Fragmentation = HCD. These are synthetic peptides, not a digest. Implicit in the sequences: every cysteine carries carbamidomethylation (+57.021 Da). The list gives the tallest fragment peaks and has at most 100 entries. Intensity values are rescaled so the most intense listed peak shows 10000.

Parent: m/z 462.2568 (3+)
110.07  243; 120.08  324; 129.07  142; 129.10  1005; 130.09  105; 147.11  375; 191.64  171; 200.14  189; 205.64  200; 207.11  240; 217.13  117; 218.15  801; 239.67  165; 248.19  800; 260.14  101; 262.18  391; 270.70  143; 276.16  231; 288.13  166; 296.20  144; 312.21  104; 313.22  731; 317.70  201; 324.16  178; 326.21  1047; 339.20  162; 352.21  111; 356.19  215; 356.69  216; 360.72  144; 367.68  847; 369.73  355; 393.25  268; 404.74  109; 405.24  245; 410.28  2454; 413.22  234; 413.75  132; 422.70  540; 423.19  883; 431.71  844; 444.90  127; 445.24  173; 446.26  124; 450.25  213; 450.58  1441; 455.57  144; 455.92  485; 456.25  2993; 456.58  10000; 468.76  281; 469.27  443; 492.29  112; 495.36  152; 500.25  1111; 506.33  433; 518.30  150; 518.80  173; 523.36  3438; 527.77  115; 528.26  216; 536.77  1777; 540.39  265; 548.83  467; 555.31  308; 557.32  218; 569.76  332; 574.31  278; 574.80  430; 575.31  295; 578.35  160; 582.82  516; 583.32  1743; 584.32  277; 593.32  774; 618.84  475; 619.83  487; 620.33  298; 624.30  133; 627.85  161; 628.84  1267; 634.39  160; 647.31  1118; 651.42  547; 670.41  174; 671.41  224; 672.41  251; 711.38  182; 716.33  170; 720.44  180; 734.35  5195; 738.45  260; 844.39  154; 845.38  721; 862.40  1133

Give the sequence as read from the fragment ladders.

With a charge of 3+, the precursor at m/z 462.2568 amounts to 1383.749 Da as a neutral molecule.

y ladder (C-terminus first), start = water + proton (19.018):
y1 147.11: +128.09 = K
y2 276.16: +129.05 = E
y3 413.22: +137.06 = H
y4 500.25: +87.03 = S
y5 647.31: +147.06 = F
y6 734.35: +87.04 = S
y7 862.40: +128.05 = Q
Mass difference, last y ion to MH+: 522.36 = an unresolved gap

For the b series, read from the N-terminus and start from a proton (1.007):
b2 200.14: +199.13 = a gap, perhaps A + K
b3 313.22: +113.08 = L/I
b4 410.28: +97.06 = P
b5 523.36: +113.08 = L/I
b6 651.42: +128.06 = Q
b7 738.45: +87.03 = S

That gives <199.13>LPLQSFSHEK; these steps do not settle the rest. Read L as L or I.

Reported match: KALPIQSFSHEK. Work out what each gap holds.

199.13 Da is KA, whose residues add up to 199.132.
Peptide mass: 1383.751 Da (calculated).

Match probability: 0.99
Fragment matches:
110.07: imm(H)
120.08: imm(F)
129.10: y1-H2O
130.09: y1-NH3
147.11: y1
200.14: b2
205.64: b4++
207.11: y3++
262.18: b5++
276.16: y2
296.20: b3-NH3
313.22: b3
317.70: b6-NH3++
324.16: y5++
326.21: b6++
339.20: int PIQ
360.72: b7-H2O++
367.68: y6++
369.73: b7++
393.25: b4-NH3
410.28: b4
413.22: y3
422.70: y7-H2O++
423.19: y7-NH3++
431.71: y7++
456.25: prec-H2O+++
456.58: prec-NH3+++
495.36: a5
500.25: y4
506.33: b5-NH3
523.36: b5
527.77: y9-H2O++
528.26: y9-NH3++
536.77: y9++
555.31: b10++
593.32: y10++
619.83: b11++
620.33: y11-NH3++
628.84: y11++
634.39: b6-NH3
647.31: y5
651.42: b6
716.33: y6-H2O
720.44: b7-H2O
734.35: y6
738.45: b7
845.38: y7-NH3
862.40: y7